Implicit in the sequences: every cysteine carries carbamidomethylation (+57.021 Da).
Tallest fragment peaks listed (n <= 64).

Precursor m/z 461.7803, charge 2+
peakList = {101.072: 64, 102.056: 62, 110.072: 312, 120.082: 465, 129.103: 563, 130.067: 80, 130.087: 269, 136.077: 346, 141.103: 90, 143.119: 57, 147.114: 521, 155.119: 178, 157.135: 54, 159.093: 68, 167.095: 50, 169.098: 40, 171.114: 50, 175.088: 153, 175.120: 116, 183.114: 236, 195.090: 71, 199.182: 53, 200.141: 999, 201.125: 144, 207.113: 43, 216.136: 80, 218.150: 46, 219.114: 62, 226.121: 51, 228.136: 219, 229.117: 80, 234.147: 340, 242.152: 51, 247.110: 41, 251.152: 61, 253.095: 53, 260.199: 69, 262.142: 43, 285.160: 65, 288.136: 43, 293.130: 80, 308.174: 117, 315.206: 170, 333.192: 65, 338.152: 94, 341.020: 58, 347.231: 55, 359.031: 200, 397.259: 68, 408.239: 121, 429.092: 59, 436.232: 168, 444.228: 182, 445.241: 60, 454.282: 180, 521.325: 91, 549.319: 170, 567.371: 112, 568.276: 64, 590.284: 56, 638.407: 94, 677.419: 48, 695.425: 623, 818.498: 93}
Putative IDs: {"NLGAIGHLK": "very high"}
Formula: C41H71N13O11
Specificity: one end was not made by the enzyme
Stretches of unproven order: N1-L2
Identified fragments: 147.114 [y1], 260.199 [y2], 397.259 [y3], 454.282 [y4], 567.371 [y5], 638.407 [y6], 695.425 [y7], 228.136 [b2], 285.160 [b3], 129.103 [y1-H2O], 130.087 [y1-NH3], 200.141 [a2], 242.152 [internal LGA], 308.174 [internal IGH], 110.072 [imm H]

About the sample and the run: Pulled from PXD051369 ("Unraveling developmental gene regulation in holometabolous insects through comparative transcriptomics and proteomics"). The sample is from Bombyx mori. Sample conditions: material: whole animal; time: egg, freshly laid (white); stage: egg. The enzyme used for digestion was trypsin. Data were collected with HCD fragmentation on Orbitrap Exploris 480.